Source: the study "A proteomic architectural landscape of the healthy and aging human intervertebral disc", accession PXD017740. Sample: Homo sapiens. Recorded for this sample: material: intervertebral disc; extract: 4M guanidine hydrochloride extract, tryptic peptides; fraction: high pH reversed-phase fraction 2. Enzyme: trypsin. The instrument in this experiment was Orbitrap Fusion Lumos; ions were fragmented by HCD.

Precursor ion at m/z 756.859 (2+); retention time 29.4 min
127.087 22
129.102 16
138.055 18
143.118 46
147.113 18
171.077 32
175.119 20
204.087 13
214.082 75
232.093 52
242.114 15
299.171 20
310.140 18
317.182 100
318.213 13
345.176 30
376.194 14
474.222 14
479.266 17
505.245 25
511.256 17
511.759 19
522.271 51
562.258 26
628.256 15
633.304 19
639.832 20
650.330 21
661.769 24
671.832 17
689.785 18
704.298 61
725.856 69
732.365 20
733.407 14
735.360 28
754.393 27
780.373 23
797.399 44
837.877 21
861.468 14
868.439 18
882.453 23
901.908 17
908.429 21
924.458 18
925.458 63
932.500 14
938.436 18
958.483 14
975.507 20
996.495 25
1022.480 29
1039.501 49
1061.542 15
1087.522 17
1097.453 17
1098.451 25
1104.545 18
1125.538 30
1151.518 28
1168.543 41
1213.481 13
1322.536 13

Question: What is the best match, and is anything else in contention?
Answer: SSGIENGAFQGM(+15.99)K(+43.01)K
Assignment confidence: 0.90

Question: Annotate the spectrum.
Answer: a4 at 317.18, b3-H2O at 214.08, y8 at 925.46, b3 at 232.09, y4 at 522.27, y9 at 1039.50, y6 at 797.40, y10 at 1168.54, b4 at 345.18, y9-NH3 at 1022.48, y10-NH3 at 1151.52, y4-NH3 at 505.25, y6-NH3 at 780.37, y5 at 650.33, y8-NH3 at 908.43, y9-CH4SO at 975.51, y5-NH3 at 633.30, y10-CH4SO at 1104.55, y7 at 868.44, y1 at 147.11, y1-H2O at 129.10, b7-NH3 at 628.26, b5 at 474.22, y2 at 318.21

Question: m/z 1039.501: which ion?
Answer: For m/z 1039.501, the assignment is y9: the last 9 residues (NGAFQGMKK), charge 1+.

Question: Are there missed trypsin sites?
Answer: Missed sites: 0.

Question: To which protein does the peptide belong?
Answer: Decorin (DCN, P07585), residues 188 to 201.